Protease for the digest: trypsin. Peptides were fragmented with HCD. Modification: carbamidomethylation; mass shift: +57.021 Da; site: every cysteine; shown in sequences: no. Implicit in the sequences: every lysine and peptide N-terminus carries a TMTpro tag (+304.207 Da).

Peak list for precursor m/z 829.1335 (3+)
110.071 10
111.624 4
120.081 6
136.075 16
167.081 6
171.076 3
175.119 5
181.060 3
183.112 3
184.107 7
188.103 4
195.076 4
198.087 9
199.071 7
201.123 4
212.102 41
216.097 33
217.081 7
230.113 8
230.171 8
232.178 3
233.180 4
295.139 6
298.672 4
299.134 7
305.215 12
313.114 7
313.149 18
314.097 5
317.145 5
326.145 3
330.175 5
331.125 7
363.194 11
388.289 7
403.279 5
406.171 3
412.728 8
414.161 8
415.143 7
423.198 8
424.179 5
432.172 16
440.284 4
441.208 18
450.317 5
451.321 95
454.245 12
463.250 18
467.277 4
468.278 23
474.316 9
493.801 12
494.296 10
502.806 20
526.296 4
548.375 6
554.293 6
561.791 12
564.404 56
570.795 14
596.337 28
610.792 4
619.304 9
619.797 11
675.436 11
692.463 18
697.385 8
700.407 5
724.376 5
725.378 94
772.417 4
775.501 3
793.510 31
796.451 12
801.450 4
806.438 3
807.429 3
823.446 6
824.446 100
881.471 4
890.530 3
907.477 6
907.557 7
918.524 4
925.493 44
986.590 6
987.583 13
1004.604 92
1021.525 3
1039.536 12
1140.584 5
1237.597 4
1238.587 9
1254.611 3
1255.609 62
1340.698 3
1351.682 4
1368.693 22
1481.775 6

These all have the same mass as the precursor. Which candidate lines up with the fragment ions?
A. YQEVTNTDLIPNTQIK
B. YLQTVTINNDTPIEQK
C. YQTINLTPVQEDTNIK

YQEVTNTDLIPNTQIK (A). b and y ions that find a matching peak: 17 for A, 2 for B and 5 for C.

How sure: confident
Fragment matches: y(1) = 451.321, y(2) = 564.404, y(3) = 692.463, y(4) = 793.510, y(5) = 907.557, y(6) = 1004.604, y(6)^2 = 502.806, b(1) = 468.278, b(2) = 596.337, b(3) = 725.378, b(4) = 824.446, b(5) = 925.493, b(6) = 1039.536, b(7) = 1140.584, b(8) = 1255.609, b(9) = 1368.693, b(10) = 1481.775, y(3)-NH3 = 675.436, y(4)-H2O = 775.501, y(5)-NH3 = 890.530, y(6)-H2O = 986.590, y(6)-NH3 = 987.583, y(6)-H2O^2 = 493.801, y(6)-NH3^2 = 494.296, b(4)-H2O = 806.438, b(5)-H2O = 907.477, b(6)-H2O = 1021.525, b(8)-H2O = 1237.597, b(8)-NH3 = 1238.587, a(1) = 440.284, a(3) = 697.385, a(4) = 796.451, a(9) = 1340.698, int(VT-H2O) = 183.112, int(PN-CO) = 184.107, int(TN-CO) = 188.103, int(TN-H2O) = 198.087, int(TD-H2O) = 199.071, int(VT) = 201.123, int(PN) = 212.102, int(TN) = 216.097, int(TD) = 217.081, int(TQ) = 230.113, int(PNT-H2O) = 295.139, int(TNT-H2O) = 299.134, int(NTD-H2O) = 313.114, int(PNT) = 313.149, int(TNT) = 317.145, int(NTD) = 331.125, int(TNTD) = 432.172, int(PNTQ) = 441.208, int(PNTQI) = 554.293, Imm-Y = 136.075, intact tag = 305.215